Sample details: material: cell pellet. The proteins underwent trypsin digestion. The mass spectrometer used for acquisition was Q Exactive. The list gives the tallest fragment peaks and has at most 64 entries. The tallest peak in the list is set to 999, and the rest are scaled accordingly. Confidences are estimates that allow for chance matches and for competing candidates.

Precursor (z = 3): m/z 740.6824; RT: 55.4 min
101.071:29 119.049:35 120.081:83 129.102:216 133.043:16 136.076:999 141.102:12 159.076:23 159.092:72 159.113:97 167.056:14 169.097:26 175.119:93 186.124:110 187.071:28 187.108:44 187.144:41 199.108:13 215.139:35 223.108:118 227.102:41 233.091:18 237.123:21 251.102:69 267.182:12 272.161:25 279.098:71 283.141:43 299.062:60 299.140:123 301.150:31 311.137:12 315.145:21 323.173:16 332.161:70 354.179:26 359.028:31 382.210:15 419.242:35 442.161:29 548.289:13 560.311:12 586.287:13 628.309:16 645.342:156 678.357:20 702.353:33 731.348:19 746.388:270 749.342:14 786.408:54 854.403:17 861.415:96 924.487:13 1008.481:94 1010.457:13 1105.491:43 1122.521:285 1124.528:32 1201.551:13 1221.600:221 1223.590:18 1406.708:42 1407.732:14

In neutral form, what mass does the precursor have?
Taking the proton mass 1.00728 off the m/z and then multiplying by 3 gives 2219.025 Da.

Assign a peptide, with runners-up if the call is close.
VSYYDADGKVNFDTPEMLR [confident, 99%]

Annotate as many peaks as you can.
y1 +R: 175.119
y3 +ML: 419.242
y4 +E: 548.289
y5 +P: 645.342
y5^2: 323.173
y6 +T: 746.388
y7 +D: 861.415
y8 +F: 1008.481
y9 +N: 1122.521
y10 +V: 1221.600
y12 +GK: 1406.708
y15^2 +DAD: 854.403
b2 +VS: 187.108
y5-17: 628.309
y9-17: 1105.491
b2-18: 169.097
b3-18: 332.161
a2: 159.113
DA-28 internal: 159.076
GK internal: 186.124
DA internal: 187.071
TP internal: 199.108
SY-28 internal: 223.108
PE internal: 227.102
SY-18 internal: 233.091
SY internal: 251.102
YD internal: 279.098
DGK internal: 301.150
YYD internal: 442.161
imm. F: 120.081
imm. Y: 136.076

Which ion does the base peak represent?
Ion imm. Y is the peak at m/z 136.076: the immonium ion of tyrosine.

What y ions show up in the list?
y1, y3, y4, y5, y6, y7, y8, y9, y10, y12 and y15.

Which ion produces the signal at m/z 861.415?
It is y7 at m/z 861.415: the last 7 residues (DTPEMLR), charge 1+.